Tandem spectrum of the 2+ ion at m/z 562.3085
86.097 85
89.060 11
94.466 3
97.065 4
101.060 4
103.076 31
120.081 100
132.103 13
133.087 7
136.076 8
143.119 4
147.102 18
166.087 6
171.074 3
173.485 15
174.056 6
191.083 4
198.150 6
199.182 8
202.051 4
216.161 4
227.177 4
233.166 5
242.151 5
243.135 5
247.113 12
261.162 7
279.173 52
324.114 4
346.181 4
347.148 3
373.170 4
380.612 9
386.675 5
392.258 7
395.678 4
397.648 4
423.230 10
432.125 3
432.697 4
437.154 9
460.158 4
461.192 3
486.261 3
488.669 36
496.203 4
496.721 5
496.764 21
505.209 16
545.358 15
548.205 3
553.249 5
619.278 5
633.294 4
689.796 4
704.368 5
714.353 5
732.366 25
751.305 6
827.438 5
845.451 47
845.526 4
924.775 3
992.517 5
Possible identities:
#1 VM[Oxidation]VSEGIIFL, very strong
PTMs: oxidation on M2; Elemental formula: C52H86N10O15S; Precursor error: +2.6 ppm; Explained intensity: 53%; Bond coverage: 6 of 9; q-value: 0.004; Species: Homo sapiens; Neutral mass: 1122.602 Da; Residues whose order the peaks leave open: V1-M2, S4-G6
Matched peaks:
y1 +L: 132.103
y2 +F: 279.173
y3 +I: 392.258
b2 +VM[Oxidation]: 247.113
b3 +V: 346.181
b6 +SEG: 619.278
b7 +I: 732.366
b8 +I: 845.451
b9 +F: 992.517
y2-H2O: 261.162
b7-H2O: 714.353
b8-H2O: 827.438
a7: 704.368
int. II-CO: 199.182
int. II: 227.177
imm L/I: 86.097
imm F: 120.081

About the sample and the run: Sample species: Homo sapiens. Experimental condition: run type: fraction series; strain: SK-N-MC expressing HLA-A*02:01; material: cells; health: Ewing sarcoma; treatment: interferon gamma; dose: 100 IU/mL; time: 24 h; extract: HLA class I peptides (bb7.2 immunoprecipitation); fraction: 2. The peptides were analyzed without enzymatic digestion. The instrument in this experiment was Orbitrap Fusion; ions were fragmented by HCD.